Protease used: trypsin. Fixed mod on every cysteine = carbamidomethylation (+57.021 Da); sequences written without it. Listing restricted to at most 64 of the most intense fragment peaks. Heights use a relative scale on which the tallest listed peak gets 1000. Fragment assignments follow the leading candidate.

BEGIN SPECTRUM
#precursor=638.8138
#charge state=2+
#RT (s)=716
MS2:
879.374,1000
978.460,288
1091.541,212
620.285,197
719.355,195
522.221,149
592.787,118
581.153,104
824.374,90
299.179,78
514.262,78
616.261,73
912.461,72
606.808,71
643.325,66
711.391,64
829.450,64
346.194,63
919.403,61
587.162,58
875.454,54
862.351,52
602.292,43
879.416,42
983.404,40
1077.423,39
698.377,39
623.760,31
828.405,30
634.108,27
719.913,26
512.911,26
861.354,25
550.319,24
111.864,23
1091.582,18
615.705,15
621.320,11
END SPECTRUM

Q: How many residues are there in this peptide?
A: The peptide has 11 residues.

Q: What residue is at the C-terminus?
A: R, that is, arginine.

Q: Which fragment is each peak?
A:
m/z 620.285: y5
m/z 719.355: y6 +V
m/z 978.460: y8 +VC
m/z 1091.541: y9 +I
m/z 862.351: y7-NH3

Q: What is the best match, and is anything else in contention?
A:
1. GQIVCVVEGCR - very high, 99%

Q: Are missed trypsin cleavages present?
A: No site was missed.

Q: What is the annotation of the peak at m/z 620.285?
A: The ion y5 accounts for m/z 620.285: the last 5 residues (VEGCR), charge 1+.